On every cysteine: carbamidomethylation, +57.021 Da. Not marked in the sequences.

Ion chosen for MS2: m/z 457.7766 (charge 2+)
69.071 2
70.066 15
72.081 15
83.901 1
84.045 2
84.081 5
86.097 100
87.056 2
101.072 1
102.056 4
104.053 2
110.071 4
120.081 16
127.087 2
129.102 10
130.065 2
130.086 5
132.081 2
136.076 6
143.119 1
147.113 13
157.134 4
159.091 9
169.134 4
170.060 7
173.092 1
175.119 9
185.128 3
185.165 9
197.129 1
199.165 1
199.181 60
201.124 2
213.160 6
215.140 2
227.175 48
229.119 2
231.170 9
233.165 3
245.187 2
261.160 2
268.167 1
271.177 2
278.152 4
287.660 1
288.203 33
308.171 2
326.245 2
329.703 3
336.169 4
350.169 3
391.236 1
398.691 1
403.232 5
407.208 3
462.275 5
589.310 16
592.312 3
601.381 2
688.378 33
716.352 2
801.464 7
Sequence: ILVWDLR - near certain
Formula: C44H71N11O10 | Theoretical neutral mass: 913.5385 Da | Cleavages seen: 6 of 6 | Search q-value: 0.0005 | Precursor neutral mass: 913.539 Da | Order not shown by the fragments: none
Explained peaks: 86.097 immonium L/I, 199.181 a2, 227.175 b2, 688.378 y5, 288.203 y2, 589.310 y4, 72.081 immonium V, 159.091 immonium W, 175.119 y1, 185.165 internal LV-CO, 801.464 y6, 213.160 internal LV, 403.232 y3, 201.124 internal DL-CO, 229.119 internal DL, 271.177 y2-NH3, 326.245 b3

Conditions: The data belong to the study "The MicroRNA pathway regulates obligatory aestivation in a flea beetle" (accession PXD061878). Taxon: Psylliodes chrysocephalus. Experimental condition: material: whole body, adult females (pool of 4). The digesting enzyme was trypsin. Which instrument and fragmentation? Q Exactive and HCD.